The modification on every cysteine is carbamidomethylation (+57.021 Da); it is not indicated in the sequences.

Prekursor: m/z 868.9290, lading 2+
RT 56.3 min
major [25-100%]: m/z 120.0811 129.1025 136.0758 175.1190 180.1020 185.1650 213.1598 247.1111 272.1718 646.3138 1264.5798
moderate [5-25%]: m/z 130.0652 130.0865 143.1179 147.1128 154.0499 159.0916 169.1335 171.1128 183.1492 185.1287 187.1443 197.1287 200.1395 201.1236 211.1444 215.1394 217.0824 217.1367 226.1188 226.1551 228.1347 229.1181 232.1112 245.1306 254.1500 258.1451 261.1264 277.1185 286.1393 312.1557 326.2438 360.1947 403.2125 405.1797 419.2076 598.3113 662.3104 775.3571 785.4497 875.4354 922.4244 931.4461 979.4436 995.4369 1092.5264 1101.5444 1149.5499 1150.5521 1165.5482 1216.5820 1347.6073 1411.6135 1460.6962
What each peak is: y1 +R at 175.12; y2 +P at 272.17; y3 +M at 403.21; y5 +GW at 646.31; y6 +E at 775.36; y7 +F at 922.42; y8 +G at 979.44; y9 +L at 1092.53; y10 +G at 1149.55; y11 +N(+0.98) at 1264.58; y12 +M(+15.99) at 1411.61; b2 +LV at 213.16; b3 +I at 326.24; y12-CH4SO at 1347.61; y13-CH4SO at 1460.70; a2 at 185.17; int GL-CO at 143.12; int GL at 171.11; int GLG at 228.13; int IM(+15.99) at 261.13; int FE at 277.12; int N(+0.98)GL at 286.14; int VIM(+15.99) at 360.19; immonium F at 120.08; immonium W at 159.09; y10 M+1 at 1150.55
ID: LVIM(+15.99)N(+0.98)GLGFEGWMPR
Confidence: 99%
Elemental formula: C79H121N19O21S2; Calculated monoisotopic mass: 1735.8426 Da; Matched intensity: 55%; Bonds covered: 12 of 14; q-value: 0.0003; From protein: Periplasmic solute binding protein (VSAL_I1972, B6EH75); Residues: 78-92; Observed mass: 1735.843 Da

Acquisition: Taxonomy: Aliivibrio salmonicida LFI1238. Sample conditions: strain: LFI1238; medium: minimal medium with 1% beta-chitin as sole carbon source; time: mid-exponential phase. Proteins were cut into peptides with trypsin. Mass spectrometer: Q Exactive. Fragmentation method: HCD.